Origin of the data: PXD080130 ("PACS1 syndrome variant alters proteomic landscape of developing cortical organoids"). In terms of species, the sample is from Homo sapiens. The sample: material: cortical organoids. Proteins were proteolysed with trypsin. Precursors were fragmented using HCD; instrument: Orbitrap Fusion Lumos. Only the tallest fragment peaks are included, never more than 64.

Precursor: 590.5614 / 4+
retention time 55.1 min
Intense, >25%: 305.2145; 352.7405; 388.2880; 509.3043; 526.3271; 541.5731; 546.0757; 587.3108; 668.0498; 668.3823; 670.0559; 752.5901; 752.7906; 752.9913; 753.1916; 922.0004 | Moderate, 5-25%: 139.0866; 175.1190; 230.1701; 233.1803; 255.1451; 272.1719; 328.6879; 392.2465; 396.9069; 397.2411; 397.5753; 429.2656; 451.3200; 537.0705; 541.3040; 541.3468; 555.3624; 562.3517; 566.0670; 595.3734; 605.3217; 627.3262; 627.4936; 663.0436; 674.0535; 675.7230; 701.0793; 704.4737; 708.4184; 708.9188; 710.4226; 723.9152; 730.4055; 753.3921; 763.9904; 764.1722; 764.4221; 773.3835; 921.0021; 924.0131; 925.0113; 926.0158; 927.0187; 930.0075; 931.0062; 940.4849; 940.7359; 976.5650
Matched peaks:
175.1190,y1+ +R
272.1719,y2+ +P
704.4737,y3+ +K[+304.2071]
352.7405,y3++
526.3271,y8+++
392.2465,b1+ +[+304.2071]-S
255.1451,y2-NH3+
566.0670,p-H3PO4++++
305.2145,intact tag
Ranked matches: {"[+304.2071]-SGS[+79.9663]S[+79.9663]PEVK[+304.2071]DK[+304.2071]PR": "85%"}
Modifications: a TMTpro tag on the N-terminus, phosphorylation on S3, phosphorylation on S4, a TMTpro tag on K8 and a TMTpro tag on K10
Calculated monoisotopic mass: 2358.2167 Da
Error: -0.1 ppm
From protein: Serine/arginine repetitive matrix protein 2 (SRRM2, Q9UQ35)
Position in protein: 1598-1609
Organism: Homo sapiens
Neutral mass: 2358.216 Da
Order taken from the database: G2-S4, P5-D9